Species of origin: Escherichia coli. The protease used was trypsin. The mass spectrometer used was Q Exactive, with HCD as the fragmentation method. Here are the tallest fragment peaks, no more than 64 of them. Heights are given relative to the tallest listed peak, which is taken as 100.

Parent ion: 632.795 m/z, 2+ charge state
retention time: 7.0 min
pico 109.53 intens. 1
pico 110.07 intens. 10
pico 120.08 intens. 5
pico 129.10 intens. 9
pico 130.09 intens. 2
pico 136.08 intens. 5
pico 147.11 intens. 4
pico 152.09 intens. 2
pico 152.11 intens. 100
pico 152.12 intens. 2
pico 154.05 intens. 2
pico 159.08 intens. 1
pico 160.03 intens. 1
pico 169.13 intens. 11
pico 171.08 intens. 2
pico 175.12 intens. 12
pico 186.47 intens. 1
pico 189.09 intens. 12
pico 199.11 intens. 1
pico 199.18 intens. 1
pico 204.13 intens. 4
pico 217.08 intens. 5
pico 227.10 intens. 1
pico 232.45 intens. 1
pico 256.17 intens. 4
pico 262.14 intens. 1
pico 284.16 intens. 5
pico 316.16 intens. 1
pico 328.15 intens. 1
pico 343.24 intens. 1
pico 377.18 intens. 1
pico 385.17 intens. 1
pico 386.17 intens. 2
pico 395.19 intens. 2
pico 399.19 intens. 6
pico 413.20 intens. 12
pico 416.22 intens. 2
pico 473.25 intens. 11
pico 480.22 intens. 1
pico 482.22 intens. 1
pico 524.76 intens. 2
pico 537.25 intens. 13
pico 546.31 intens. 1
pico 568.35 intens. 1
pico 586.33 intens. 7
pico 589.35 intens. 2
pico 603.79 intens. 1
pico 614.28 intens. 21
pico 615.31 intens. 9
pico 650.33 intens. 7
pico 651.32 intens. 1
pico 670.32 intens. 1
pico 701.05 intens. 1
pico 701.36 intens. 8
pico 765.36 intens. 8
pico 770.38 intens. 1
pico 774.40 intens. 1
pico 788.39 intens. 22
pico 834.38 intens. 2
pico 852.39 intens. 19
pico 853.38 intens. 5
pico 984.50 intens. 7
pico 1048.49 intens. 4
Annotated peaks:
175.12 → y1
480.22 → y4
537.25 → y5
650.33 → y6
765.36 → y7
852.39 → y8
524.76 → y9 2+
217.08 → b2
413.20 → b3
416.22 → y4-CH4SO
473.25 → y5-CH4SO
586.33 → y6-CH4SO
701.36 → y7-CH4SO
788.39 → y8-CH4SO
834.38 → y8-H2O
984.50 → y9-CH4SO
395.19 → b3-H2O
189.09 → a2
399.19 → internal K[+68.0262]SD
Top candidate: SEK[+68.0262]SDLGGTM[+15.9949]R - 0.99
Mods: crotonylation on K3 and oxidation on M10; Theoretical neutral mass: 1263.5765 Da; Matched intensity: 40%; Bond coverage: 7 of 10; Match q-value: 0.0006; From protein: CTP synthase (pyrG, P0A7E7); Location: 430-440; Protein's organism: Escherichia coli; Measured neutral mass: 1263.575 Da